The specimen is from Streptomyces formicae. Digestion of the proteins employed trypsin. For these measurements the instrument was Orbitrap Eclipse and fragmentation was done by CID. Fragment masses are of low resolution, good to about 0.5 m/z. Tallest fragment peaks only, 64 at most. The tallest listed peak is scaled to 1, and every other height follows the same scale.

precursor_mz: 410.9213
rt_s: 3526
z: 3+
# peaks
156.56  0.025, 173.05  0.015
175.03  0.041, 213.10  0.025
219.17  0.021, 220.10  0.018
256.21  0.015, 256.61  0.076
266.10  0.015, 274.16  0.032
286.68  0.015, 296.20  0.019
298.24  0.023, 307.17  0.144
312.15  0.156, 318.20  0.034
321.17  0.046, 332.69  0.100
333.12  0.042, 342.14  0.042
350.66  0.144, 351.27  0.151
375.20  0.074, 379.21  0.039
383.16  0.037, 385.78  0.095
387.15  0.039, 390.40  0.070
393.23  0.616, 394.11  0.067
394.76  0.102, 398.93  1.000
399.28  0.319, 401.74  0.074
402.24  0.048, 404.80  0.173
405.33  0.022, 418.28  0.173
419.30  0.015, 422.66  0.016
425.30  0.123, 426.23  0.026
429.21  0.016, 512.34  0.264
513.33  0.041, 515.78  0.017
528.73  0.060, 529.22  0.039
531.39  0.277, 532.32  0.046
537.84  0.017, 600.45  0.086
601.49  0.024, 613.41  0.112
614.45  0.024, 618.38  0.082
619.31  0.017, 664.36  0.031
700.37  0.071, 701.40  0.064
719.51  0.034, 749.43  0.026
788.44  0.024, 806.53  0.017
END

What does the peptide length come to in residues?
Residue count: 8.

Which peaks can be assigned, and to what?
{"y2++": 156.56, "y1+": 175.03, "y3++": 213.10, "y4++": 256.61, "y5++": 307.17, "y2+": 312.15, "y6++": 350.66, "a1+": 390.40, "b5-H2O++": 394.76, "b1+": 418.28, "b1+ 13C": 419.30, "y3+": 425.30, "y3+ 13C": 426.23, "y4+": 512.34, "b2+": 531.39, "b2+ 13C": 532.32, "b3-H2O+": 600.45, "b3-H2O+ 13C": 601.49, "y5+": 613.41, "y5+ 13C": 614.45, "b3+": 618.38, "b3+ 13C": 619.31, "y6+": 700.37, "b4+": 719.51, "b5-H2O+": 788.44, "b5+": 806.53}

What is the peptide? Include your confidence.
[+304.2071]-LLSTSIHR
Reliability: firm

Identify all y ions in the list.
y1, y2, y3, y4, y5 and y6.

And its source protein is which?
Oligopeptide ABC transporter, periplasmic oligopeptide-binding protein OppA (KY5_5861c, A0A291QGP2), residues 83 to 90 (shared; other genes: 1).

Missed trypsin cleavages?
Zero missed sites.